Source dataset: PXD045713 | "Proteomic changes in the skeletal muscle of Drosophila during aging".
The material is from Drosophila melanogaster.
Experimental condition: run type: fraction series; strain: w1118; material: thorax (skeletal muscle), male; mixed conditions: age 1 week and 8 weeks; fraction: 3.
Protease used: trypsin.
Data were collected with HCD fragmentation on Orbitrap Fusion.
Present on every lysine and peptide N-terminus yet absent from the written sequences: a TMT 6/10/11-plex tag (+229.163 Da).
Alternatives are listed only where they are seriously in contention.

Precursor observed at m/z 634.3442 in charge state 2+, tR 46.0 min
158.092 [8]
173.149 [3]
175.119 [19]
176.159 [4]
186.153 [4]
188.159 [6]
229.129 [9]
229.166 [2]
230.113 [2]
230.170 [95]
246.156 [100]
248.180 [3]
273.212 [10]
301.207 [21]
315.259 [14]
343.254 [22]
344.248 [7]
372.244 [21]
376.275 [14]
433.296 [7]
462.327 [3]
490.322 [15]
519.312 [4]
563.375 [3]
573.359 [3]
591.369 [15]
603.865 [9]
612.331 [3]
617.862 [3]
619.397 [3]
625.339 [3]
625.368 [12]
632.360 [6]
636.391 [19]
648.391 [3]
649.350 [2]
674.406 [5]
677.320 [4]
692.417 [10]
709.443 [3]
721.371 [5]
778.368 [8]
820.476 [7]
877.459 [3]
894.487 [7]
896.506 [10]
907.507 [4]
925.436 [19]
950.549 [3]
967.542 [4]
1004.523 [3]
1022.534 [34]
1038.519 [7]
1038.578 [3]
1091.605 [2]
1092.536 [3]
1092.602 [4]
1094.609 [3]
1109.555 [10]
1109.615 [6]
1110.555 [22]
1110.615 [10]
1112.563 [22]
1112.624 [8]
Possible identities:
  LFTTQSDAR (prob. 99%)
Mods: only the fixed ones | Molecular formula: C52[13C]4H91N14[15N]O18 | Error: -2.6 ppm | Backbone bonds with an ion: 8 of 8 | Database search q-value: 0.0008 | Organism: Drosophila melanogaster | Order not shown by the fragments: none
Labelled peaks: y2 = 246.156; intact tag = 230.170; b7 = 1022.534; b1 = 343.254; y1 = 175.119; y8 = 925.436; b2 = 490.322; b3 = 591.369; a1 = 315.259; b4 = 692.417; y2-NH3 = 229.129; y7 = 778.368; y1-NH3 = 158.092; b5 = 820.476; b4-H2O = 674.406; y6 = 677.320; b6 = 907.507; b3-H2O = 573.359; parent-H2O(2+) = 625.339; a2 = 462.327; b7-H2O = 1004.523; a3 = 563.375; TQ internal = 230.113